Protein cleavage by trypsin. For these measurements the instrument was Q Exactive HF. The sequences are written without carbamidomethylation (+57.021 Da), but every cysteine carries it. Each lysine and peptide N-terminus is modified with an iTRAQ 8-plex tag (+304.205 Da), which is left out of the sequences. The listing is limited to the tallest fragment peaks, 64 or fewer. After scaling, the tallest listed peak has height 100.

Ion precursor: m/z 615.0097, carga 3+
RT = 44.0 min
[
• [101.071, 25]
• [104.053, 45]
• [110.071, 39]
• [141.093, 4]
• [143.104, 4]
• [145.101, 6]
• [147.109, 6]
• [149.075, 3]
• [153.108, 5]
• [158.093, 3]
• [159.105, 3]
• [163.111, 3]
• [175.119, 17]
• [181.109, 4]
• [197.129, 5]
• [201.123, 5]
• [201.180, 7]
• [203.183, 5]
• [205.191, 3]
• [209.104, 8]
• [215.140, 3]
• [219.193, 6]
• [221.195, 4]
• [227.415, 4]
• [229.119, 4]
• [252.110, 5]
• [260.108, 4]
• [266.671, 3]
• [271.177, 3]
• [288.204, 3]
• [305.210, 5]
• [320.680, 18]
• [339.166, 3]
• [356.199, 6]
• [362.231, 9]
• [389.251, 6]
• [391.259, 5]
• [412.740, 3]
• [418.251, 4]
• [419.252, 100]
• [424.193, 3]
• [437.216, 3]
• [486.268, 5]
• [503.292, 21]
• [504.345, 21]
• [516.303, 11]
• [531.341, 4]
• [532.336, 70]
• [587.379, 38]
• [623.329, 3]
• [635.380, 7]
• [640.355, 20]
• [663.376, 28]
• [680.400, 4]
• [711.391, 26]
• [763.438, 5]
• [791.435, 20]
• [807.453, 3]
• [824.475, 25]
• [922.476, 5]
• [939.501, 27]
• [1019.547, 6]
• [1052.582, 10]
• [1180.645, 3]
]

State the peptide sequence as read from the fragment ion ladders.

Precursor neutral mass is 1842.007 Da (m/z 615.0097, charge state 3+).

The y series goes from the C-terminus, and its starting value is water plus a proton (19.018):
y1 175.119: +156.101 = R
y2 288.204: +113.085 = L/I
y3 389.251: +101.047 = T
y4 503.292: +114.041 = N
y5 640.355: +137.063 = H
y6 711.391: +71.036 = A
y7 824.475: +113.084 = L/I
y8 939.501: +115.026 = tentatively D
y9 1052.582: +113.081 = L/I
y10 1180.645: +128.063 = Q
Subtracting the last y ion from MH+: 662.37 = unidentified residues

b series, reading in from the N-terminus, initial value a proton (1.007):
b1 419.252: +418.245 = N with the terminal +304.21
b2 532.336: +113.084 = L/I
b3 663.376: +131.040 = M
b4 791.435: +128.059 = Q
b6 1019.547: +228.112 = a gap consistent with D + L/I, or E + V, or M + P

From these steps alone: NLMQL(115.026 Da)LAHNTLR. L is written for L/I.

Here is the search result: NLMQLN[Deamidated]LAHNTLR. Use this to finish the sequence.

- N[Deamidated]: calculated 115.027, observed 115.026
Its calculated mass is 1842.009 Da, and the precursor gives 1842.007.

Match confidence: 0.99
What each peak is:
imm. Q 101.071
imm. M 104.053
imm. H 110.071
y1-NH3 158.093
y1 175.119
int. AH-CO 181.109
int. TL-H2O 197.129
int. LN[Deamidated]-CO 201.123
int. AH 209.104
int. TL 215.140
int. LN[Deamidated] 229.119
int. HN 252.110
int. MQ 260.108
y2-NH3 271.177
y2 288.204
intact tag 305.210
y5++ 320.680
y6++ 356.199
y3 389.251
a1 391.259
y7++ 412.740
b1 419.252
int. AHNT 424.193
int. N[Deamidated]LAH 437.216
y4-NH3 486.268
y4 503.292
a2 504.345
b2 532.336
y5-NH3 623.329
a3 635.380
y5 640.355
b3 663.376
y6 711.391
a4 763.438
b4 791.435
y7-NH3 807.453
y7 824.475
y8-NH3 922.476
y8 939.501
b6 1019.547
y9 1052.582
y10 1180.645